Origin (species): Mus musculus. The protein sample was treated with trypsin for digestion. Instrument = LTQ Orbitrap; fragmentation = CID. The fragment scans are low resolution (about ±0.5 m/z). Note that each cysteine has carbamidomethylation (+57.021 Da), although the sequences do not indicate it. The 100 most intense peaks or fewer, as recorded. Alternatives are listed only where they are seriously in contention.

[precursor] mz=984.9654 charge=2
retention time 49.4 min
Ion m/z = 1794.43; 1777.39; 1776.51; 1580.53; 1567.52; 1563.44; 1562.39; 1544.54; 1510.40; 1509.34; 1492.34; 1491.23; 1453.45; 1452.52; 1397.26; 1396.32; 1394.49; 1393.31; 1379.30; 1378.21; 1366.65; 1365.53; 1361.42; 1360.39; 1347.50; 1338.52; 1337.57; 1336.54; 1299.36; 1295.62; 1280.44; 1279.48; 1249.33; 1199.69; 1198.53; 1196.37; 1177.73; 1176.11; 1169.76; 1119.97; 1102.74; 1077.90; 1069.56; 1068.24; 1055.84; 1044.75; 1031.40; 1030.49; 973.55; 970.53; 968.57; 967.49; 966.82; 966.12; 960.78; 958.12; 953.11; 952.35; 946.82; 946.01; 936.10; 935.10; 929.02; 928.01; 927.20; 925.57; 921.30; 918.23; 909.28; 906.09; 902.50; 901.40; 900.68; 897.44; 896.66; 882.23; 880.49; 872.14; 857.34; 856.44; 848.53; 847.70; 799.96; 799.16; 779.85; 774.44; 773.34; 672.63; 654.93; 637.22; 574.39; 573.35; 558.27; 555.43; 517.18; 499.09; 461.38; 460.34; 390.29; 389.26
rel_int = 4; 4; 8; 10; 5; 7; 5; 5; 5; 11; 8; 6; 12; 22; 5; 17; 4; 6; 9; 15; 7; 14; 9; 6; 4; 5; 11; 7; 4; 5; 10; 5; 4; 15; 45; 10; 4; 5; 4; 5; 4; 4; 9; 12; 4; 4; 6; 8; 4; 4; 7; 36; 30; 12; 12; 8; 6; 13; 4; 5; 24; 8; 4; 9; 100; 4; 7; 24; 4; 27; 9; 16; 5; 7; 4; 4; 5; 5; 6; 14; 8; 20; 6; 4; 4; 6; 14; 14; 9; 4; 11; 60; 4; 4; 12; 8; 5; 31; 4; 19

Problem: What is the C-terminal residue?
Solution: Arginine [R].

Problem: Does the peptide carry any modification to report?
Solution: Reportable modification: yes; phosphorylation on S8.

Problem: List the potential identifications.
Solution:
1. ASVGSDSS[Phospho]PAEQTVLATLR (high)

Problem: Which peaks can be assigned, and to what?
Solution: y3 (389.26), y3 M+1 (390.29), y4 (460.34), y4 M+1 (461.38), b6-H2O (499.09), b6 (517.18), y5 (573.35), y5 M+1 (574.39), y7 (773.34), y7 M+1 (774.44), y16^2+ (856.44), y8 (901.40), y8 M+1 (902.50), y17^2+ (906.09), b10-H2O (921.30), parent-H3PO4^2+ (936.10), y9 (1030.49), y9 M+1 (1031.40), b11 (1068.24), b12 (1196.37), y11 (1198.53), y11 M+1 (1199.69), b13-H2O (1279.48), b13-NH3 (1280.44), y12-H2O (1347.50), y12 (1365.53), y12 M+1 (1366.65), b14 (1396.32), b14 M+1 (1397.26), y13 (1452.52), y13 M+1 (1453.45), b15 (1509.34), b15 M+1 (1510.40), b16-H2O (1562.39), b16-NH3 (1563.44), y14 (1567.52), b16 (1580.53)

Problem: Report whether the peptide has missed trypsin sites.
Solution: No missed sites.

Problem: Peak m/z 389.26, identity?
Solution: Peak m/z 389.26 -> y3: the last 3 residues (TLR), charge 1+.

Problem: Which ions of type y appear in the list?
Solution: y3, y4, y5, y7, y8, y9, y11, y12, y13, y14, y16 and y17.

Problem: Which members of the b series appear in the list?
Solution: b6, b11, b12, b14, b15 and b16.